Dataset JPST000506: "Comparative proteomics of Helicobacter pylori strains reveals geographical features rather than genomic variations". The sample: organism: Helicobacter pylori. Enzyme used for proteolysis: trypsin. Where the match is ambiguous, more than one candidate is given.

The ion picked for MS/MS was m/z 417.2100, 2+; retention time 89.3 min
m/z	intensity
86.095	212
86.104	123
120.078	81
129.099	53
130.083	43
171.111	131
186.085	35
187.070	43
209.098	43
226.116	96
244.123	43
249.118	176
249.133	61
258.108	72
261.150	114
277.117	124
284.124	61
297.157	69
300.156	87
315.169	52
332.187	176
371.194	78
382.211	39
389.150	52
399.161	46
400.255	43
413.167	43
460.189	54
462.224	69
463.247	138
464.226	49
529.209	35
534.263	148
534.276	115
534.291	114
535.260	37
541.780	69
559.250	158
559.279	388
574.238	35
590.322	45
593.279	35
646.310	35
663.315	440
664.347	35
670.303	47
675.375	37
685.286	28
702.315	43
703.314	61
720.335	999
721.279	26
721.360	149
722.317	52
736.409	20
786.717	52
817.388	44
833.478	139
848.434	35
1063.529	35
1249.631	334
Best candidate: LGEAMANK
P(correct): 0.99
Other possibilities: none
Chemical formula: C34H60N10O12S; Mass error: -7.0 ppm; Matched intensity: 40%; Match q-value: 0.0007; Taxon: Helicobacter pylori; Neutral mass: 832.405 Da; Order not fixed by the main ion series: A6-K8
Marked peaks: 86.095 is imm L/I; 171.111 is b2; 258.108 is int(GEA); 300.156 is b3; 315.169 is y3-NH3; 332.187 is y3; 371.194 is b4; 389.150 is int(GEAM); 534.276 is y5; 663.315 is y6; 702.315 is y7-H2O; 703.314 is y7-NH3; 720.335 is y7